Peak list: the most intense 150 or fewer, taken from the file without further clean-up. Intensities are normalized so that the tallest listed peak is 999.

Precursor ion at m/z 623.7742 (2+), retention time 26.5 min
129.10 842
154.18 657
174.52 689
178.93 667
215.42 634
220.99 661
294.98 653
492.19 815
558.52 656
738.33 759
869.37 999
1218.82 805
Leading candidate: DYVMSFEEAR (60%)
Neutral mass: 1245.534 Da
Fragment assignments: 869.37 [y7], 738.33 [y6]

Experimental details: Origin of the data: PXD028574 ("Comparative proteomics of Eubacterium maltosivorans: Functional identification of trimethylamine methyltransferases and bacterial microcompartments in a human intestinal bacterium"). Sample from Eubacterium maltosivorans. Sample conditions: material: cells; medium: basal medium with 2.5 g/L peptone and 2.5 g/L yeast extract; treatment: carnitine; dose: 20 mM; time: late exponential phase. The digest was prepared with trypsin. Instrument: Orbitrap Exploris 480; fragmentation: HCD.